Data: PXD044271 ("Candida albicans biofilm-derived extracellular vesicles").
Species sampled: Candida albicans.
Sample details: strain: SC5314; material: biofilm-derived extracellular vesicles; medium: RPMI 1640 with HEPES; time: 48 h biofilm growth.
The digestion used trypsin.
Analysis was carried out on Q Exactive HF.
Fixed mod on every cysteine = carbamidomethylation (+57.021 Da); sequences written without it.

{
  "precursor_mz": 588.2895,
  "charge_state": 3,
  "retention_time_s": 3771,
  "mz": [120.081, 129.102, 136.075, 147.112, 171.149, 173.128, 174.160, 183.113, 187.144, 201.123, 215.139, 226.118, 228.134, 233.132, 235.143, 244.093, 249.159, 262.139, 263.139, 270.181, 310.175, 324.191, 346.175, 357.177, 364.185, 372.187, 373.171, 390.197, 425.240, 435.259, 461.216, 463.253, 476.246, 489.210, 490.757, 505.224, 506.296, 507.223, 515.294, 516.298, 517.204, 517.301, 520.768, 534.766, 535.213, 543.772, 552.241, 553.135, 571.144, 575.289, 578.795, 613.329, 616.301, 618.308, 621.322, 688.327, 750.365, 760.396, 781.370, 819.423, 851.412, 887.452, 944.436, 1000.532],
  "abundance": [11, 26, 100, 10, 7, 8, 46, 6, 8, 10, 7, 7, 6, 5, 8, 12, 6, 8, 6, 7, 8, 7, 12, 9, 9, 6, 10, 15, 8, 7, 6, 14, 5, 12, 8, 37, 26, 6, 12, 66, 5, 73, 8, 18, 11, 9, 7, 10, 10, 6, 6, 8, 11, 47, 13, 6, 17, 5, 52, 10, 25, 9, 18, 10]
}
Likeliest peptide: LSYVLNEYYLDQDK (prob. 99%)
Modifications: none; Chemical formula: C81H119N17O27; Precursor error: +0.3 ppm; Bond coverage: 10 of 13; Measured neutral mass: 1761.847 Da
Interpreted peaks: 129.102 -> y1-H2O, 136.075 -> Imm-Y, 147.112 -> y1, 173.128 -> a2, 183.113 -> b2-H2O, 201.123 -> b2, 262.139 -> y2, 346.175 -> b3-H2O, 357.177 -> int. LNE, 364.185 -> b3, 372.187 -> y3-H2O, 373.171 -> y3-NH3, 390.197 -> y3, 435.259 -> a4, 463.253 -> b4, 505.224 -> y4, 618.308 -> y5, 781.370 -> y6, 819.423 -> b7, 944.436 -> y7